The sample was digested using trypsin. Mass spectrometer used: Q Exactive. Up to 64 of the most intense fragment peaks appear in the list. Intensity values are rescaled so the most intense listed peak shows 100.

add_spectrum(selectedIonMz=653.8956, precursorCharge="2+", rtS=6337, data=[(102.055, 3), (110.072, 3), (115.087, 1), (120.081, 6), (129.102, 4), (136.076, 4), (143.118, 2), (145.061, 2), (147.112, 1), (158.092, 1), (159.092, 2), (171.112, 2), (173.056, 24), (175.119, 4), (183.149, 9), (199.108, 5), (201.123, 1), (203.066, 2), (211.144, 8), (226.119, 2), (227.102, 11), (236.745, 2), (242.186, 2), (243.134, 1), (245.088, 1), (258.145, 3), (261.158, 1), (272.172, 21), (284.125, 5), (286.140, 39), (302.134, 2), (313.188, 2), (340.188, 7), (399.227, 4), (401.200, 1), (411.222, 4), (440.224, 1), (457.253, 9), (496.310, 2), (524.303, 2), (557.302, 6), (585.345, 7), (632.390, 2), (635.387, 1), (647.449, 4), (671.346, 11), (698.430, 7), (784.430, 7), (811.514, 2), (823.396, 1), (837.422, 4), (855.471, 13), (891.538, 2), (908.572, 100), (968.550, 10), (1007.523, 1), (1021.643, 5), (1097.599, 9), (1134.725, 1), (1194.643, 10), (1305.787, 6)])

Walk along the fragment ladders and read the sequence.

The uncharged mass of the precursor at m/z 653.8956 (2+) is 1305.777 Da.

y series (read from the C-terminus; start 19.018, water plus a proton):
y1 175.119: +156.101 = R
y 457.253: +282.134 = a gap (residues unknown)
y 585.345: +128.092 = K
y 698.430: +113.085 = L/I
y 811.514: +113.084 = L/I
y 908.572: +97.058 = P
y 1021.643: +113.071 = L/I
y 1134.725: +113.082 = L/I
From the final y ion to the whole peptide (MH+): 172.06 = a gap, perhaps D + G

We read the b series from the N-terminus, starting from a proton (1.007):
b 173.056: +172.049 = a gap, perhaps D + G
b 286.140: +113.084 = L/I
b 399.227: +113.087 = L/I

These singly charged ions give only part of the sequence: <gap 172.049>LLPLLK<gap 282.134>R. Any L could be I.

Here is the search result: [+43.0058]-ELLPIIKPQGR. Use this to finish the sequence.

Gap 172.049 -> [+43.0058]-E (172.048)
Gap 282.134 -> PQG (282.133)
Calculated mass 1305.777 Da; observed 1305.777 Da.

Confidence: highly likely
Annotated peaks: 175.119 [y1], 457.253 [y4], 585.345 [y5], 698.430 [y6], 811.514 [y7], 908.572 [y8], 1021.643 [y9], 1134.725 [y10], 173.056 [b1], 286.140 [b2], 399.227 [b3], 158.092 [y1-NH3], 440.224 [y4-NH3], 891.538 [y8-NH3], 145.061 [a1], 258.145 [a2], 183.149 [internal LP-CO], 211.144 [internal LP], 226.119 [internal PQ], 242.186 [internal IK], 102.055 [imm E]